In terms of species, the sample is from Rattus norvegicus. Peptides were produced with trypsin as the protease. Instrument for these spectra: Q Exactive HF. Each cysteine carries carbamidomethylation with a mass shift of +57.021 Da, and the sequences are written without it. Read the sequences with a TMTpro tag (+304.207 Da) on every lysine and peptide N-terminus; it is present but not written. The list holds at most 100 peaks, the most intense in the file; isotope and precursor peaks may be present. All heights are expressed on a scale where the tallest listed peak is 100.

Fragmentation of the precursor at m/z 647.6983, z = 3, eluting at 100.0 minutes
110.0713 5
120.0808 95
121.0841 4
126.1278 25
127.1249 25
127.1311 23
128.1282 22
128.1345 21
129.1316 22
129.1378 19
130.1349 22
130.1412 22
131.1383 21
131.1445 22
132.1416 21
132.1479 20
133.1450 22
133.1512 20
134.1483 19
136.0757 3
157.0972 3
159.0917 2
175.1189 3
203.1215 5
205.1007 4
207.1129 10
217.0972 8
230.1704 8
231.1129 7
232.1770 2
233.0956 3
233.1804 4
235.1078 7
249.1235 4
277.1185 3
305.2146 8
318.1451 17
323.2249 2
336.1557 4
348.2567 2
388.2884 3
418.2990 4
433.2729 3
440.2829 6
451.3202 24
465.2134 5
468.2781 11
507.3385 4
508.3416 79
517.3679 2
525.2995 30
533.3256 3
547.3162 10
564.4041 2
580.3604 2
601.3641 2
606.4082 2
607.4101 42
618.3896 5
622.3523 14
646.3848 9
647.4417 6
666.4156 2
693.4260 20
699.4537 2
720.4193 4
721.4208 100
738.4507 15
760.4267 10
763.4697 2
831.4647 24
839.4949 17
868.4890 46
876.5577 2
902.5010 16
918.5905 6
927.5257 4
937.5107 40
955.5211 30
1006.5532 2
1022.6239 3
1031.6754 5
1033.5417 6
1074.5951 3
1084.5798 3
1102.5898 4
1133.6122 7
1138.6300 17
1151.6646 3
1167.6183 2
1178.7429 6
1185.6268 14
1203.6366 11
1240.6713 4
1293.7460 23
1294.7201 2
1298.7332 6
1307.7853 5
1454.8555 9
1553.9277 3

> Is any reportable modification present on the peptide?
Negative.

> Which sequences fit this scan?
YGPVFSFTMVGK [99%]

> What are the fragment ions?
120.0808	immonium F
121.0841	immonium F isotope
126.1278	reporter
127.1249	reporter
127.1311	reporter
128.1282	reporter
128.1345	reporter
129.1316	reporter
129.1378	reporter
130.1349	reporter
130.1412	reporter
131.1383	reporter
131.1445	reporter
132.1416	reporter
132.1479	reporter
133.1450	reporter
133.1512	reporter
134.1483	reporter
136.0757	immonium Y
157.0972	int VG
205.1007	int TM-CO
207.1129	int FS-CO
217.0972	int FS-H2O
231.1129	int FT-H2O
233.0956	int TM
235.1078	int FS
249.1235	int FT
305.2146	tag ion
318.1451	int SFT-H2O
336.1557	int SFT
440.2829	a1
451.3202	y1
468.2781	b1
508.3416	y2
525.2995	b2
607.4101	y3
622.3523	b3
693.4260	a4
721.4208	b4
738.4507	y4
839.4949	y5
868.4890	b5
927.5257	a6
937.5107	b6-H2O
955.5211	b6
1074.5951	a7
1084.5798	b7-H2O
1102.5898	b7
1185.6268	b8-H2O
1203.6366	b8
Apparently also in the isolation window: IFTPIVEHLGLQIR/3 at m/z 647.39, with y1 175.1189, b3 666.4156, y6 699.4537, b4 763.4697, b5 876.5577